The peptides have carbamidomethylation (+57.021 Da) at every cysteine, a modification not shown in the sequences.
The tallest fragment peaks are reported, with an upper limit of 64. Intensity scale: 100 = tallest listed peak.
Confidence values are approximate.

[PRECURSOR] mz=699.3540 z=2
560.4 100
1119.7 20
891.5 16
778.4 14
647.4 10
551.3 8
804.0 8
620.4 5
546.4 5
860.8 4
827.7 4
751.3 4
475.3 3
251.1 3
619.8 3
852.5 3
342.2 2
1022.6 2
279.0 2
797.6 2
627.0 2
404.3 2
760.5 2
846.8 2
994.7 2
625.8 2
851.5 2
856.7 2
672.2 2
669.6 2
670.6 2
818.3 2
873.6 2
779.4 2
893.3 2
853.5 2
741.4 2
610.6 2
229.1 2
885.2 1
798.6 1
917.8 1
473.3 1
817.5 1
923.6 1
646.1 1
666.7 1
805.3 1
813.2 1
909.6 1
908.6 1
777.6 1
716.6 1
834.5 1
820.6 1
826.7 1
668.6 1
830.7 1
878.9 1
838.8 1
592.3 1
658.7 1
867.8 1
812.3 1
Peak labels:
404.3 → y4
475.3 → y5
546.4 → y6
647.4 → y7
778.4 → y8
891.5 → y9
1022.6 → y10
1119.7 → y11
560.4 → y11²⁺
279.0 → b2
620.4 → b5
751.3 → b6
852.5 → b7
760.5 → y8-H2O
551.3 → y11-H2O²⁺
251.1 → a2
779.4 → y8 M+1
853.5 → b7 M+1
Top hit: FMPMLMTAAGTVK (confidence 99%)
Mods: none | Formula: C62H104N14O16S3 | Theoretical neutral mass: 1396.6917 Da | Error: +1.3 ppm | Matched intensity: 71% | Measured neutral mass: 1396.693 Da

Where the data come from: Digest: trypsin. Expect fragment mass errors of up to 0.5 m/z.